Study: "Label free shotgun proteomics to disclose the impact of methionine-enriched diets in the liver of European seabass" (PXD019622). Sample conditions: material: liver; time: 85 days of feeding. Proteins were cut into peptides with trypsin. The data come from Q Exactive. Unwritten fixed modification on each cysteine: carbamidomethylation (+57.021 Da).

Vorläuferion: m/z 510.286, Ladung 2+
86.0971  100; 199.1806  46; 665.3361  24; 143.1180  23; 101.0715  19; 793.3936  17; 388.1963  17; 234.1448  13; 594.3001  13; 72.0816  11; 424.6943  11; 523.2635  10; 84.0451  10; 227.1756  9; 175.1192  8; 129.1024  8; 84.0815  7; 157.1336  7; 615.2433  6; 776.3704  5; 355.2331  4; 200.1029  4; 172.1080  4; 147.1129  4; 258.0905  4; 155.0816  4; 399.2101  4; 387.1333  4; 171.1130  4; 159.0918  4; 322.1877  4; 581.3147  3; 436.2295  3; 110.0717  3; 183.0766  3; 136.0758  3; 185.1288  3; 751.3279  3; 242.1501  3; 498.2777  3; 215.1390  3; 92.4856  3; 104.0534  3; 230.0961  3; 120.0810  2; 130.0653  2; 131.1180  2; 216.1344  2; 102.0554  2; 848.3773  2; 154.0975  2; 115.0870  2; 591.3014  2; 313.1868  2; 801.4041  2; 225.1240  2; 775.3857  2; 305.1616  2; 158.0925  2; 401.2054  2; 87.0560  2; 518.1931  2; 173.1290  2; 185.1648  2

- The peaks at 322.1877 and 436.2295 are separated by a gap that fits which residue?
  That is a gap of 114.0418, so it matches asparagine (N) (residue mass 114.0429).

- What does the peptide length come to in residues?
  Number of residues: 9.

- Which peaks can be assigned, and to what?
  175.1192 = y1 +R | 322.1877 = y2 +F | 436.2295 = y3 +N | 523.2635 = y4 +S | 594.3001 = y5 +A | 665.3361 = y6 +A | 793.3936 = y7 +Q | 227.1756 = b2 +LI | 355.2331 = b3 +Q | 158.0925 = y1-NH3 | 305.1616 = y2-NH3 | 775.3857 = y7-H2O | 776.3704 = y7-NH3 | 388.1963 = y7-H2O^2 | 199.1806 = a2 | 172.1080 = int. QA-CO | 200.1029 = int. QA | 242.1501 = int. IQ | 84.0451 = immonium Q-NH3 | 86.0971 = immonium L/I | 87.0560 = immonium N | 101.0715 = immonium Q | 120.0810 = immonium F

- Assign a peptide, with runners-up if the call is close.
  LIQAASNFR
How sure: 0.99
Alternative assignments: n/a
Probably co-isolated: LAQSSGWGVM(ox)VSHR (3+, m/z 510.92): 185.1288 = b2 | 313.1868 = b3 | 399.2101 = y3 | 498.2777 = y4 | 801.4041 = y7